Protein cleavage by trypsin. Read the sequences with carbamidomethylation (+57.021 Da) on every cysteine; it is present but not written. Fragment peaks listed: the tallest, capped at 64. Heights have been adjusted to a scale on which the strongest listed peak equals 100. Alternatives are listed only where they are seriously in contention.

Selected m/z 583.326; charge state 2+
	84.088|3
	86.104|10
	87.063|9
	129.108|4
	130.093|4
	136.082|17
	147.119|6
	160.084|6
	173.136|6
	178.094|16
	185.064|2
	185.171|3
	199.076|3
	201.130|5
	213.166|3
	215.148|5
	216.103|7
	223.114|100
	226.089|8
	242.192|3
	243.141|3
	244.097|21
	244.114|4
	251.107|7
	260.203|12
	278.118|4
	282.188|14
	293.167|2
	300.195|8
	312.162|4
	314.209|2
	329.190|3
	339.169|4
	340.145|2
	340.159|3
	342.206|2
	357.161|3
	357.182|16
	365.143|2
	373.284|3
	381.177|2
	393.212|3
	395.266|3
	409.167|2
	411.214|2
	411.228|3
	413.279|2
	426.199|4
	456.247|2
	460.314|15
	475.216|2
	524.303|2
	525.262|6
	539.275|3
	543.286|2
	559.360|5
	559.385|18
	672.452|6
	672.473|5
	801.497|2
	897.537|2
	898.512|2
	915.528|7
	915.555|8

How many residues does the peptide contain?
Residue count: 10.

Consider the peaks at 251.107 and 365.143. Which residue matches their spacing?
A residue mass of 114.043, that of asparagine (N), matches the observed gap of 114.036.

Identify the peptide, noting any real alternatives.
1) SYNEIVSILK 0.99

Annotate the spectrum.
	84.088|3 [?]
	86.104|10 [?]
	87.063|9 [?]
	129.108|4 [?]
	130.093|4 [?]
	136.082|17 [?]
	147.119|6 [y(1)+]
	160.084|6 [?]
	173.136|6 [?]
	178.094|16 [?]
	185.064|2 [?]
	185.171|3 [?]
	199.076|3 [?]
	201.130|5 [?]
	213.166|3 [?]
	215.148|5 [?]
	216.103|7 [?]
	223.114|100 [a(2)+]
	226.089|8 [?]
	242.192|3 [y(2)-H2O+]
	243.141|3 [?]
	244.097|21 [?]
	244.114|4 [?]
	251.107|7 [b(2)+]
	260.203|12 [y(2)+]
	278.118|4 [?]
	282.188|14 [internal IVS-H2O]
	293.167|2 [?]
	300.195|8 [internal IVS]
	312.162|4 [?]
	314.209|2 [internal SIL]
	329.190|3 [?]
	339.169|4 [internal NEI-H2O]
	340.145|2 [?]
	340.159|3 [?]
	342.206|2 [internal EIV]
	357.161|3 [?]
	357.182|16 [internal NEI]
	365.143|2 [b(3)+]
	373.284|3 [y(3)+]
	381.177|2 [?]
	393.212|3 [?]
	395.266|3 [?]
	409.167|2 [?]
	411.214|2 [?]
	411.228|3 [?]
	413.279|2 [internal IVSI]
	426.199|4 [?]
	456.247|2 [internal NEIV]
	460.314|15 [y(4)+]
	475.216|2 [?]
	524.303|2 [?]
	525.262|6 [?]
	539.275|3 [?]
	543.286|2 [?]
	559.360|5 [?]
	559.385|18 [y(5)+]
	672.452|6 [?]
	672.473|5 [y(6)+]
	801.497|2 [y(7)+]
	897.537|2 [y(8)-H2O+]
	898.512|2 [y(8)-NH3+]
	915.528|7 [?]
	915.555|8 [y(8)+]

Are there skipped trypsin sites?
There are none.

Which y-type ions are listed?
y1, y2, y3, y4, y5, y6, y7 and y8.

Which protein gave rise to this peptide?
HP0859-like protein (A5A2J1, Helicobacter pylori), residues 260 to 269 (shared; other genes: 9).

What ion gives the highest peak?
That peak, m/z 223.114, is a(2)+: the first 2 residues (SY), charge 1+, minus CO.